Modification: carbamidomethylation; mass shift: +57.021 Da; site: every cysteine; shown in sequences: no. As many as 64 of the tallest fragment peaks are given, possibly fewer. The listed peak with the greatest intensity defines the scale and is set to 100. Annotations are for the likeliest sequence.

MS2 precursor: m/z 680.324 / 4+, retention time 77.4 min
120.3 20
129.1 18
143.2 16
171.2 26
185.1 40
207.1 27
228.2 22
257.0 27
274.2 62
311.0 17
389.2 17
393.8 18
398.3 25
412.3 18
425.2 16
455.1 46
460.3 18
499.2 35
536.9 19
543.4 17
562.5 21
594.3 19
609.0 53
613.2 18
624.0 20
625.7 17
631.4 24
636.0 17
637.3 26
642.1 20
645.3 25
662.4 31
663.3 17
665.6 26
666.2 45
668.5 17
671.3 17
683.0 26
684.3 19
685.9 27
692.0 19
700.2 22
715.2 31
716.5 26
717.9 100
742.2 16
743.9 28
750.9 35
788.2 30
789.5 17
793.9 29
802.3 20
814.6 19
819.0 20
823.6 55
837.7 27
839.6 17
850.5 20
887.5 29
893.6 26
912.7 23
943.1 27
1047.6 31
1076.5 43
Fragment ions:
y10++ 609.0
a2+ 185.1
y13++ 715.2
y16++ 887.5
y15++ 837.7
y5+ 637.3
b13++ 645.3
imm. F 120.3
y7+ 839.6
y3+ 425.2
Hits:
1) LVGEFAASGLVNMVGGCCGTTPDHIR (very likely)
Modified residues: only the fixed ones
Formula: C114H184N34O37S3
Monoisotopic mass: 2717.2724 Da
Matched intensity: 17%
Cleavages seen: 7 of 25
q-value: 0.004
Observed mass: 2717.267 Da
Order not fixed by the main ion series: L1-L10, N12-M13, V14-G16, C17-G19, P22-D23, H24-R26

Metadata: Sample origin: Methylorubrum extorquens PA1. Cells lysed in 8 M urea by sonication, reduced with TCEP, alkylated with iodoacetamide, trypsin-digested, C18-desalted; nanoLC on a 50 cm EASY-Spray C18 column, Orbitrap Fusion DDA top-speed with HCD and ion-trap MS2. The sample: strain: PA1; material: bacterial cells. Digest: trypsin. Instrument = Orbitrap Fusion; fragmentation = HCD. Fragment tolerance: 0.5 m/z.